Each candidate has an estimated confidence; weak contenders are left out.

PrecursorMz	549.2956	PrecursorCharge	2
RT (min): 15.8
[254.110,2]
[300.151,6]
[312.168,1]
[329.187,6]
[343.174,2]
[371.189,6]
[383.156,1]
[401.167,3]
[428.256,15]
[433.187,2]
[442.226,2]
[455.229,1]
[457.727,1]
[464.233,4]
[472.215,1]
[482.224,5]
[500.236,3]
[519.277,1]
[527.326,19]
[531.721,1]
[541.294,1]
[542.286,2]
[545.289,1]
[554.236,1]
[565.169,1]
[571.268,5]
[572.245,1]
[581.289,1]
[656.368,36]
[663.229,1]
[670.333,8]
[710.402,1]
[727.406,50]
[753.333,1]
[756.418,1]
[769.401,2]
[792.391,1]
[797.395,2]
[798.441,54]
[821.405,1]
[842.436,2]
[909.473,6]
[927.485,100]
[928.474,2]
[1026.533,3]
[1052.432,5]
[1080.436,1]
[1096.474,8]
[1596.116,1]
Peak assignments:
mz,ion
329.19,y3 +GPR
428.26,y4 +V
527.33,y5 +V
656.37,y6 +E
727.41,y7 +A
798.44,y8 +A
927.49,y9 +E
300.15,b3 +AVE
371.19,b4 +A
442.23,b5 +A
571.27,b6 +E
670.33,b7 +V
769.40,b8 +V
312.17,y3-17
909.47,y9-18
Match: AVEAAEVVGPR (secure)
Mods: none | Elemental formula: C47H80N14O16 | Calculated monoisotopic mass: 1096.5877 Da | Matched intensity: 83% | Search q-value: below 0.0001 | Protein match: NADP-dependent oxidoreductase domain-containing protein (PDIGIT_LOCUS15023, A0A9W4XSD0) | Position in protein: 313-323 | Protein's organism: Periconia digitata | Observed mass: 1096.577 Da | Residues the ladder does not order: A1-V2, G9-R11

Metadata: Species sampled: Periconia digitata. Conditions of this sample: strain: Y3 (CNCM I-4278); material: mycelium. The protease here was trypsin. The instrument in this experiment was timsTOF Pro.